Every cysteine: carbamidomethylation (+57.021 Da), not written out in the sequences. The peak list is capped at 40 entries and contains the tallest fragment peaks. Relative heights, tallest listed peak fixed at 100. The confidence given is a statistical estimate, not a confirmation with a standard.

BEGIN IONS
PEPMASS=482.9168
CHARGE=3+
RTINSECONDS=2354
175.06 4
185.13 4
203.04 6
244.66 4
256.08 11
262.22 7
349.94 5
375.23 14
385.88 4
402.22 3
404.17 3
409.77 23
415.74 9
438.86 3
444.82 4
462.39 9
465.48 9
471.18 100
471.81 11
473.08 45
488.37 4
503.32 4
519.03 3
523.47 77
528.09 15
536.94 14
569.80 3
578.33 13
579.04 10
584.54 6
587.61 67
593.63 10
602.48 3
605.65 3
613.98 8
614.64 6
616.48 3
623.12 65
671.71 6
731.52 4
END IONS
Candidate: DSAQTGRGGELLSR
Confidence in the match: 0.99
Modified residues: none
Elemental formula: C57H99N21O23
Calculated monoisotopic mass: 1445.7223 Da
Mass error: +4.4 ppm
From protein: Uncharacterized protein (GGE66_006772, A0A7W6YVE9)
Protein positions: 36-49
Protein's organism: Rhizobium leguminosarum
Observed mass: 1445.729 Da
Order not fixed by the main ion series: D1-S2, G6-R7, G8-E10, S13-R14
Matched peaks: 262.22 = y2, 375.23 = y3, 488.37 = y4, 244.66 = y4 2+, 731.52 = y7, 473.08 = y9 2+, 523.47 = y10 2+, 587.61 = y11 2+, 623.12 = y12 2+, 203.04 = b2, 402.22 = b4, 503.32 = b5, 536.94 = b11 2+, 593.63 = b12 2+, 578.33 = y11-H2O 2+, 185.13 = b2-H2O, 256.08 = b3-H2O, 415.74 = b9 2+ or y12 3+, 471.18 = b10-H2O 2+ or y4-NH3, 528.09 = b11-H2O 2+ or b11-NH3 2+

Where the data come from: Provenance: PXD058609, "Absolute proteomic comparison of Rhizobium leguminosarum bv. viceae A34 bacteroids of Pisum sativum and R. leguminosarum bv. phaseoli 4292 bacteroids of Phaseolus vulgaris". Sample details: material: root nodule bacteroids. The proteins were cleaved with trypsin. Recorded with CID fragmentation (instrument: LTQ Orbitrap). Fragments were measured at unit resolution, so match them within 0.5 m/z.